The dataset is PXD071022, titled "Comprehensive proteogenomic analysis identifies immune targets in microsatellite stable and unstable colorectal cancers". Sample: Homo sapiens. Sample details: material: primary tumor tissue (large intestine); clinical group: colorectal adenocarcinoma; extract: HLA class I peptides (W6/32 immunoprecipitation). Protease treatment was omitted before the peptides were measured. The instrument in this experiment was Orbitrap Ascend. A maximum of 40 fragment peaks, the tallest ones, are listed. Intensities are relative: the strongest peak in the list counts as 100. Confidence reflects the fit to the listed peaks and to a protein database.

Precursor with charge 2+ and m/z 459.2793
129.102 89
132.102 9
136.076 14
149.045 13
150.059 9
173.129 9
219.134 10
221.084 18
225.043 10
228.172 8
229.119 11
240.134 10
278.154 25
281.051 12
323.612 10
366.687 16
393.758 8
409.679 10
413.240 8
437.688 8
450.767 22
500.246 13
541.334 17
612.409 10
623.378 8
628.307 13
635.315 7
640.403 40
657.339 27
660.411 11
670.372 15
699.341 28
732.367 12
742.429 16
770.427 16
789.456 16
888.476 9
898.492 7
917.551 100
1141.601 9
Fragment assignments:
150.059 → y1
278.154 → y2
660.411 → y6
789.456 → y7
541.334 → b5
640.403 → b6
240.134 → b2-H2O
623.378 → b6-NH3
612.409 → a6
450.767 → precursor-NH3²⁺
917.551 → precursor
413.240 → internal-EAVL
Possible peptides: {"KEAVLVKM": 0.99}
Modified residues: none | Molecular formula: C41H76N10O11S | Calculated monoisotopic mass: 916.5416 Da | Explained intensity: 39% | Bond coverage: 5 of 7 | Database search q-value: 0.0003 | Taxon: Homo sapiens | Measured neutral mass: 916.544 Da